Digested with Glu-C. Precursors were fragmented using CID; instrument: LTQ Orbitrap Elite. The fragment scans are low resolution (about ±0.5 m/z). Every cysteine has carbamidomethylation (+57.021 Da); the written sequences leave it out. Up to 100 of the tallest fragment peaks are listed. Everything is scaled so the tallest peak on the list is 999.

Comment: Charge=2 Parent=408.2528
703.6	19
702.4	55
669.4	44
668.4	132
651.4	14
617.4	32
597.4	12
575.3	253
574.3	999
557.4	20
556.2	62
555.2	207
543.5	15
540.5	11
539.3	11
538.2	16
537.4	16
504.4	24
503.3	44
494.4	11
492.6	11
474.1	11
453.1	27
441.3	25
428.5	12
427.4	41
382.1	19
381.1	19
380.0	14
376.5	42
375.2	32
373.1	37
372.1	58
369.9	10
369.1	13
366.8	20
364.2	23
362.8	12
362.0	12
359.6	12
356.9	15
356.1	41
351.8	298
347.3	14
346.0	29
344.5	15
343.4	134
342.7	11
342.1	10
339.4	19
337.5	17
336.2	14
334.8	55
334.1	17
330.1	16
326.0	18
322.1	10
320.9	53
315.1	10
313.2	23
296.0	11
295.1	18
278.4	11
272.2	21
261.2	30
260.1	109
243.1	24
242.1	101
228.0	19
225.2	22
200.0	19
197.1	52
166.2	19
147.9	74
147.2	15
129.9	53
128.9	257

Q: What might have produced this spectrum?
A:
- LKAKGGLE	95%

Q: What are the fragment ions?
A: 574.3: y6+; 351.8: y7++; 575.3: y6+ isotope; 555.2: b6+; 668.4: b7+; 242.1: b2+; 147.9: y1+; 702.4: y7+; 503.3: y5+; 669.4: b7+ isotope; 375.2: y4+; 441.3: b4+; 313.2: b3+; 225.2: b2-NH3+; 703.6: y7+ isotope

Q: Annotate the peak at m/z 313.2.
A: m/z 313.2 is labelled b3+, which refers to the first 3 residues (LKA), charge 1+.

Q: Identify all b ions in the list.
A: b2, b3, b4, b6 and b7.